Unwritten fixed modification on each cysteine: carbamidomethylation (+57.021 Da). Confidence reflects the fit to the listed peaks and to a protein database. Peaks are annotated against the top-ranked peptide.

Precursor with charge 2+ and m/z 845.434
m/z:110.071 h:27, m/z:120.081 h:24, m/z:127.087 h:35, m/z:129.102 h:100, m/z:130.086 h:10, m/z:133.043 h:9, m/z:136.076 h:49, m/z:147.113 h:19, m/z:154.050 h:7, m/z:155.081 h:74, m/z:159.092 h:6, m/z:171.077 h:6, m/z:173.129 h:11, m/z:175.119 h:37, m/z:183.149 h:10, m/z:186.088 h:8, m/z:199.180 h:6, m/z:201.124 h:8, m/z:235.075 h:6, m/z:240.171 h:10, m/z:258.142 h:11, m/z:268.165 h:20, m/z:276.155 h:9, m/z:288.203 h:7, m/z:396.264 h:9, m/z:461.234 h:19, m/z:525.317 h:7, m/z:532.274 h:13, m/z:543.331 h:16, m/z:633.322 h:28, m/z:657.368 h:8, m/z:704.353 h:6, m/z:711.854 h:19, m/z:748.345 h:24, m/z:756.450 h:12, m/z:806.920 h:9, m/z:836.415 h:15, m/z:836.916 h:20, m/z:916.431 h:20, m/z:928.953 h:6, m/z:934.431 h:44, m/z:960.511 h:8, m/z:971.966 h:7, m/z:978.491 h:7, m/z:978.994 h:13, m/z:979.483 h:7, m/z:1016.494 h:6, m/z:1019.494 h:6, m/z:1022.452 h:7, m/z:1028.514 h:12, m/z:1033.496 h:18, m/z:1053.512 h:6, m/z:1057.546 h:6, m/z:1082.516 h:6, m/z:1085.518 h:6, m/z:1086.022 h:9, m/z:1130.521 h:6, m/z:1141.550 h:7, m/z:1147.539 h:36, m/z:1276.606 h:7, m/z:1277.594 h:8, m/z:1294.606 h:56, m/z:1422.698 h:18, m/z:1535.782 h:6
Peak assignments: 147.113 -> y1 | 276.155 -> y2 | 461.234 -> y4 | 532.274 -> y5 | 633.322 -> y6 | 748.345 -> y7 | 934.431 -> y8 | 1033.496 -> y9 | 1147.539 -> y10 | 1294.606 -> y11 | 1422.698 -> y12 | 711.854 -> y12 2+ | 1535.782 -> y13 | 155.081 -> b2 | 268.165 -> b3 | 396.264 -> b4 | 543.331 -> b5 | 657.368 -> b6 | 756.450 -> b7 | 1057.546 -> b9 | 129.102 -> y1-H2O | 130.086 -> y1-NH3 | 258.142 -> y2-H2O | 1130.521 -> y10-NH3 | 1276.606 -> y11-H2O | 1277.594 -> y11-NH3 | 525.317 -> b5-H2O | 127.087 -> a2 | 240.171 -> a3 | 836.916 -> precursor-NH3 2+ | 186.088 -> int(GQ) | 120.081 -> imm(F) | 159.092 -> imm(W)
Proposed peptide: GPIKFNVWDTAGQEK (firm)
PTMs: none | Formula: C77H116N20O23 | Intensity explained: 67% | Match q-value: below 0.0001 | Protein: GTP-binding nuclear protein Ran (RAN, P62826) | Position in protein: 57-71 | Organism: Homo sapiens | Order not shown by the fragments: G1-P2, G12-Q13

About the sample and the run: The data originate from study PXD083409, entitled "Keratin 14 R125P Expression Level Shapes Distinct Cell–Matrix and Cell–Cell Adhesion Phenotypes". Organism of origin: Homo sapiens. Sample details: material: integrin adhesion complexes from keratinocytes; time: 72 h culture; extract: DTBP-crosslinked integrin adhesion complex isolation, in-gel trypsin digestion. Peptides were generated by digestion with trypsin. Instrument of acquisition: Q Exactive HF.